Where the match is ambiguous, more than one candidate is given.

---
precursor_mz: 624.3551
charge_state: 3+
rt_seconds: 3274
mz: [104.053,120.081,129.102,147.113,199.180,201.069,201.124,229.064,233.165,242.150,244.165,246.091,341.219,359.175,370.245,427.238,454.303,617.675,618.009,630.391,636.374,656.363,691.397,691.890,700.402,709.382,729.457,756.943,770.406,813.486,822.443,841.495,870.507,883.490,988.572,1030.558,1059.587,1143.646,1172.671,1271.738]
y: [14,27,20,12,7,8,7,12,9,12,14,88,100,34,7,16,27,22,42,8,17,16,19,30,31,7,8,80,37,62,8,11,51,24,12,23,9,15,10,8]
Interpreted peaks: 104.053 M immonium | 120.081 F immonium | 129.102 y1-H2O | 147.113 y1 | 229.064 b2-NH3 | 242.150 internal IQ | 244.165 y2 | 246.091 b2 | 341.219 y3 | 359.175 b3 | 370.245 internal IQK | 454.303 y4 | 636.374 y11^2 | 656.363 y6 | 691.397 y12-H2O^2 | 691.890 y12-NH3^2 | 700.402 y12^2 | 709.382 b12^2 | 756.943 y13^2 | 770.406 y7 | 813.486 y14^2 | 841.495 b7 | 870.507 y15^2 | 883.490 y8 | 988.572 b8 | 1030.558 y9 | 1143.646 y10 | 1271.738 y11
Call: MNIIQKLFLNSDIPPK
How sure: firm, 99%
Other candidates: none close
Calculated monoisotopic mass: 1870.0386 Da | Precursor mass error: +2.6 ppm | Bond coverage: 14 of 15 | Measured neutral mass: 1870.043 Da | Stretches of unproven order: S11-D12

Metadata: The sample: run type: standard. Fragmentation was carried out by HCD. Source: synthetic peptides.